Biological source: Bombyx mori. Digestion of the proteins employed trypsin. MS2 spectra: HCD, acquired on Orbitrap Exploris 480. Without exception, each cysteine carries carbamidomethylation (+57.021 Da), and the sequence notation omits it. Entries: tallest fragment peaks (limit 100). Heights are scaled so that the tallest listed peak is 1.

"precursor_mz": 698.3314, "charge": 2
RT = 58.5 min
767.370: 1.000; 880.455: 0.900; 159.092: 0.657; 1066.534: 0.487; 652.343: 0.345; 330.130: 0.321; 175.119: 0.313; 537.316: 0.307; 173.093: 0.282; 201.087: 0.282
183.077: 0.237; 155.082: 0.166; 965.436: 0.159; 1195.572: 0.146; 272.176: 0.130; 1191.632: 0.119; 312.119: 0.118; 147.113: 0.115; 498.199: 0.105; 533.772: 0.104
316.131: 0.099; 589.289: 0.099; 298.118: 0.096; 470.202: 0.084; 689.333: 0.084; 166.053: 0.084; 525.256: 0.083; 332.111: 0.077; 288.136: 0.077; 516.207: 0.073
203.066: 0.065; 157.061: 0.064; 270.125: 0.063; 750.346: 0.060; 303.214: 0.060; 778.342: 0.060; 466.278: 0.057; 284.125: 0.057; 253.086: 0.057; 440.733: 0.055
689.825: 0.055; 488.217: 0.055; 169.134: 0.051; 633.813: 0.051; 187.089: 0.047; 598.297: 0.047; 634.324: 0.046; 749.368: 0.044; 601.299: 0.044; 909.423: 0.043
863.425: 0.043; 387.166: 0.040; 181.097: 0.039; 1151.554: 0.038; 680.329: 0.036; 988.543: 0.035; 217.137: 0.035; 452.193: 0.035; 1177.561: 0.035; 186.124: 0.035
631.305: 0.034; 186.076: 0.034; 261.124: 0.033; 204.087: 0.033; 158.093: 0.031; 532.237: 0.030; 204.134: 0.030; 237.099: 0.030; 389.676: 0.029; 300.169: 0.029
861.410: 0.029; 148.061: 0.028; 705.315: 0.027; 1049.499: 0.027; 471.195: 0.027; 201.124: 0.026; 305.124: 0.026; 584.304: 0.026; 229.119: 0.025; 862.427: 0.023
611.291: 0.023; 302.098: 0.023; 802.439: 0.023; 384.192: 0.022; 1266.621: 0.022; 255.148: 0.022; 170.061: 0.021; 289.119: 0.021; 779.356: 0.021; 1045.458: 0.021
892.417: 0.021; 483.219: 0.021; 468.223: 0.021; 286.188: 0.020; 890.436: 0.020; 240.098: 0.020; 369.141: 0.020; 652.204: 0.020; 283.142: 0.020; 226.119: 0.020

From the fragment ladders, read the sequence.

The neutral mass calculated from the precursor m/z 698.3314 and charge 2+ is 1394.648 Da.

Beginning at water plus a proton (19.018), read the y ions from the C-terminus:
y1 175.119: +156.101 = R
y2 303.214: +128.095 = K
y3 466.278: +163.064 = Y
y4 537.316: +71.038 = A
y5 652.343: +115.027 = D
y6 767.370: +115.027 = D
y7 880.455: +113.085 = L/I
y8 1066.534: +186.079 = W
y9 1195.572: +129.038 = E
y10 1266.621: +71.049 = A
Difference between MH+ and the last y ion: 129.03 = E

Stepping through the b ions from the N-terminus, beginning from a proton (1.007):
b2 201.087: +200.080 = a gap, perhaps A + E
b3 330.130: +129.043 = E
b4 516.207: +186.077 = W

The matching peptide is EAEWIDDAYKR; 1394.647 Da is its calculated mass. The mass differences alone cannot distinguish L from I.

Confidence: secure, 99%
Peaks accounted for: 158.093 = y1-NH3, 159.092 = Imm-W, 173.093 = a2, 175.119 = y1, 183.077 = b2-H2O, 201.087 = b2, 201.124 = internal ID-CO, 229.119 = internal ID, 272.176 = internal WI-CO, 286.188 = y2-NH3, 288.136 = internal EW-CO, 298.118 = internal EW-H2O, 300.169 = internal WI, 302.098 = internal DDA, 303.214 = y2, 312.119 = b3-H2O, 316.131 = internal EW, 330.130 = b3, 384.192 = y6++, 387.166 = internal AEW, 440.733 = y7++, 466.278 = y3, 488.217 = a4, 498.199 = b4-H2O, 516.207 = b4, 525.256 = y8-NH3++, 533.772 = y8++, 537.316 = y4, 589.289 = y9-H2O++, 598.297 = y9++, 633.813 = y10++, 652.343 = y5, 689.333 = prec-H2O++, 689.825 = prec-NH3++, 750.346 = y6-NH3, 767.370 = y6, 863.425 = y7-NH3, 880.455 = y7, 1049.499 = y8-NH3, 1066.534 = y8, 1177.561 = y9-H2O, 1195.572 = y9, 1266.621 = y10